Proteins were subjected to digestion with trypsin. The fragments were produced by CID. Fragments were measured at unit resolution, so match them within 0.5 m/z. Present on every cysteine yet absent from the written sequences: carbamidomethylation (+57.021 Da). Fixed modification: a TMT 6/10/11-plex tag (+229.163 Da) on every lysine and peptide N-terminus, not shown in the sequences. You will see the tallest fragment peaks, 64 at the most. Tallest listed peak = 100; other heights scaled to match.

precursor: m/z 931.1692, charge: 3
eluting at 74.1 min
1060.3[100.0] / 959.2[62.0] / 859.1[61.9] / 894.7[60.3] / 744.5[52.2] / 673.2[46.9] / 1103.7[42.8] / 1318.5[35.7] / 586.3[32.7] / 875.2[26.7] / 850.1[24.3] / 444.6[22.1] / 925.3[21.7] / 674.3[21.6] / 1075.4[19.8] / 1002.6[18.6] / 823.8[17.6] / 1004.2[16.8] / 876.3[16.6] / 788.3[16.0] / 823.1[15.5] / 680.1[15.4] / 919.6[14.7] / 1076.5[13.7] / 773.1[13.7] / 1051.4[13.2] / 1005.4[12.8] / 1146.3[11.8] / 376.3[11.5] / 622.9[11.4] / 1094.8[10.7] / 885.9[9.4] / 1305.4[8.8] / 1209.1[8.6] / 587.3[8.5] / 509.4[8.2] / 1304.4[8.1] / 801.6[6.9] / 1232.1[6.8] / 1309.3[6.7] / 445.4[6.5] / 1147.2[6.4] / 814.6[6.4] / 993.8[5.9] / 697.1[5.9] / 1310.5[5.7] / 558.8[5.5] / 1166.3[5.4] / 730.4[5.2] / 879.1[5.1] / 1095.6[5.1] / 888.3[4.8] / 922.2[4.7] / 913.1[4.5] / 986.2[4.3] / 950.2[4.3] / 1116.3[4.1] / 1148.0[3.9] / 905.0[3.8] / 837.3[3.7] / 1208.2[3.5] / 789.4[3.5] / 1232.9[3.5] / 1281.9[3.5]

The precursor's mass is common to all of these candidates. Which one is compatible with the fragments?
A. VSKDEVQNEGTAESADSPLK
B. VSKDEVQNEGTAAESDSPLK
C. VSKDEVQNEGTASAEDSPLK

B (VSKDEVQNEGTAAESDSPLK). The b and y ions that match come to 23 for A, 27 for B and 23 for C.

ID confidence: 99%
Assignments: b4++ at 444.6, b5++ at 509.4, b6++ at 558.8, y3 at 586.3, y3 M+1 at 587.3, b7++ at 622.9, y4 at 673.2, y4 M+1 at 674.3, b8++ at 680.1, b9++ at 744.5, b10++ at 773.1, y5 at 788.3, y5 M+1 at 789.4, b11++ at 823.8, b12++ at 859.1, y6 at 875.2, y6 M+1 at 876.3, b13-NH3++ or b13-H2O++ at 885.9, b4 at 888.3, b13++ at 894.7, precursor-H2O+++ at 925.3, b14++ at 959.2, b15++ at 1002.6, y7 at 1004.2, y7 M+1 at 1005.4, b16-NH3++ or b16-H2O++ at 1051.4, b16++ at 1060.3, y8 at 1075.4, y8 M+1 at 1076.5, b17++ at 1103.7, b6 at 1116.3, y9 at 1146.3, y9 M+1 at 1147.2, y19++ at 1232.1, y11 at 1304.4